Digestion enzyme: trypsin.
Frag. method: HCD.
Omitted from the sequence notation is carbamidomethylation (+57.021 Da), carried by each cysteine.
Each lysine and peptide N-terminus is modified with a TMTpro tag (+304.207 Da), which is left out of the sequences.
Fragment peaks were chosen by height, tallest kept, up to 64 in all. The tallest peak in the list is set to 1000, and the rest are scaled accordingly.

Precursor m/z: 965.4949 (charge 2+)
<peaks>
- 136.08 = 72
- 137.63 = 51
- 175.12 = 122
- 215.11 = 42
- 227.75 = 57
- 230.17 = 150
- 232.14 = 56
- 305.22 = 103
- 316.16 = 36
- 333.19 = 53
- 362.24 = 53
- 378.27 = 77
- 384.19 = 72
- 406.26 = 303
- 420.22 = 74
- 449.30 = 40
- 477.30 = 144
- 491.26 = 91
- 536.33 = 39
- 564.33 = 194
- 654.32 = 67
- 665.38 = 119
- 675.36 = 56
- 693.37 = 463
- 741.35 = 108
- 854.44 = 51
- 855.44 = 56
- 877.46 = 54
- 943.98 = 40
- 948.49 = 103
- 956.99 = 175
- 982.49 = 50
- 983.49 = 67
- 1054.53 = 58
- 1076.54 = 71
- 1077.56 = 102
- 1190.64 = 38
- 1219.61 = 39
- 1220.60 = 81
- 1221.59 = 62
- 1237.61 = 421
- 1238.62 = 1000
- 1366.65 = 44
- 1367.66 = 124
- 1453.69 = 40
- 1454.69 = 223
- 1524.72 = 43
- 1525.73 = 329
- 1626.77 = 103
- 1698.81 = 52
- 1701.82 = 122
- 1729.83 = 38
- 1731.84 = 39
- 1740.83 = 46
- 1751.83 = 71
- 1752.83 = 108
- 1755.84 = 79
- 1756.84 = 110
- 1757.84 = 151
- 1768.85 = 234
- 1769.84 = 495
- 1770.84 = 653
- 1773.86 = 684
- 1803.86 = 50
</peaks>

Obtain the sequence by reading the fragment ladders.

The 2+ precursor at m/z 965.4949 corresponds to a neutral mass of 1928.975 Da.

We read the y series from the C-terminus, starting from water plus a proton (19.018):
y1 175.12: +156.10 = R
y2 232.14: +57.02 = G
y3 333.19: +101.05 = T
y4 420.22: +87.03 = S
y5 491.26: +71.04 = A
y6 654.32: +163.06 = Y
y7 741.35: +87.03 = S
y8 854.44: +113.09 = L/I
y9 982.49: +128.05 = Q
y ion 1237.61: +255.12 = an unassigned stretch
y ion 1366.65: +129.04 = E
y ion 1453.69: +87.04 = S
y ion 1524.72: +71.03 = A
What is left from the last y ion to MH+: 405.26 = T with the terminal +304.21

b ladder, starting at 1.007 for a proton, read from the N-terminus:
b1 406.26: +405.25 = T with the terminal +304.21
b2 477.30: +71.04 = A
b3 564.33: +87.03 = S
b4 693.37: +129.04 = E
b6 877.46: +184.09 = a mass that would fit P + S
b7 948.49: +71.03 = A
b8 1076.54: +128.05 = Q

Partial sequence: TASE<184.09>AQLSYASTGR. L is written for L/I.

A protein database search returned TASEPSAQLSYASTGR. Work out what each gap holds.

Gap 184.09 -> PS (184.085)
Its calculated mass is 1928.976 Da, and the precursor gives 1928.975.

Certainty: 0.99
Identified fragments: y1 = 175.12 | y2 = 232.14 | y3 = 333.19 | y4 = 420.22 | y5 = 491.26 | y6 = 654.32 | y7 = 741.35 | y8 = 854.44 | y9 = 982.49 | y12 = 1237.61 | y13 = 1366.65 | y14 = 1453.69 | y15 = 1524.72 | b1 = 406.26 | b2 = 477.30 | b3 = 564.33 | b4 = 693.37 | b6 = 877.46 | b7 = 948.49 | b8 = 1076.54 | y2-NH3 = 215.11 | y3-NH3 = 316.16 | y12-H2O = 1219.61 | y12-NH3 = 1220.60 | b4-H2O = 675.36 | a1 = 378.27 | a2 = 449.30 | a3 = 536.33 | a4 = 665.38 | precursor-NH3^2 = 956.99 | internal PSAQ = 384.19 | imm. Y = 136.08 | intact tag = 305.22 | y8 13C = 855.44